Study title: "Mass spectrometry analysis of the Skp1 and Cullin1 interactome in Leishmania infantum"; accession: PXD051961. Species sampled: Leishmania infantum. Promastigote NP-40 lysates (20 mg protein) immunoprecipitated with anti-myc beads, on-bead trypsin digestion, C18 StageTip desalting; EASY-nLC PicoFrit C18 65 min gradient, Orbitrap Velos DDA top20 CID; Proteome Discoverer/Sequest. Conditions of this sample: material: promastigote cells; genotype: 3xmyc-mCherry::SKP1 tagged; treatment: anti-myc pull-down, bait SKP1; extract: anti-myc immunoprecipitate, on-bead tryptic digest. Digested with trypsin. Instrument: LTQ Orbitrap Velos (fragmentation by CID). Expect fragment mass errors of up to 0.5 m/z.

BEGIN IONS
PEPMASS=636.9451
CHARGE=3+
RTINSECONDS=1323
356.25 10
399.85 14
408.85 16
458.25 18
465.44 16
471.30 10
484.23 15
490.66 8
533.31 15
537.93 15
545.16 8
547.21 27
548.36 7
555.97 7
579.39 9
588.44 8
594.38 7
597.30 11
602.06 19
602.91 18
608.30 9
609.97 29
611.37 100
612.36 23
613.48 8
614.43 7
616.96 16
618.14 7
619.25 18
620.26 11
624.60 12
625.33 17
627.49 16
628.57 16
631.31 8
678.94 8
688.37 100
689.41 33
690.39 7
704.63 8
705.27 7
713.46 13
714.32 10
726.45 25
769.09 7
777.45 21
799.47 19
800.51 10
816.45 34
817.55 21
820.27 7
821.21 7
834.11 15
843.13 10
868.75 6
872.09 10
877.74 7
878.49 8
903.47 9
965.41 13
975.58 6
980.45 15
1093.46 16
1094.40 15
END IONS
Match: KEAESC(+57.02)DC(+57.02)LQGFQLSH [confident]
Modified residues: carbamidomethylation on C6 and carbamidomethylation on C8; Error: -0.4 ppm; Explained intensity: 52%; Precursor neutral mass: 1907.813 Da
Identified fragments:
m/z 688.37: y6
m/z 611.37: b10 2+
m/z 816.45: y7
m/z 689.41: y6 13C
m/z 547.21: b9 2+
m/z 726.45: y12 2+
m/z 817.55: y7 13C
m/z 777.45: b13 2+
m/z 458.25: b4
m/z 408.85: y7 2+
m/z 1093.46: b9
m/z 465.44: y8 2+
m/z 980.45: b8
m/z 834.11: b14 2+
m/z 484.23: y4
m/z 713.46: b12 2+
m/z 356.25: y3
m/z 545.16: y9 2+ or b5
m/z 631.31: y5
m/z 490.66: b8 2+
m/z 820.27: b7
m/z 705.27: b6